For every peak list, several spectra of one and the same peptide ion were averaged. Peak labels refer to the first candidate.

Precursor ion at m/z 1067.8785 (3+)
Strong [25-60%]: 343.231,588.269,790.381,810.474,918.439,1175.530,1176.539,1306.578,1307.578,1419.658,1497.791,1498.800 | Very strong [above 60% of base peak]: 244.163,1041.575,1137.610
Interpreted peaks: y2 (244.163) | y3 (343.231) | b11^2 (588.269) | b8 (790.381) | b9 (918.439) | y10 (1041.575) | b11 (1175.530) | b11 iso1 (1176.539) | b12 (1306.578) | b12 iso1 (1307.578) | b13 (1419.658) | y15 (1497.791) | y15 iso1 (1498.800)
Candidates, best first:
1. HIGPDAAQQQEMLN(+0.98)AVGAQSLN(+0.98)ALTGQIVPK | 90%
Order taken from the database: H1-Q8, Q10-E11, N14-V16, G17-L21, N22-I28, P30-K31

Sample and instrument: Source species: Escherichia coli. Precursor fragmentation: HCD.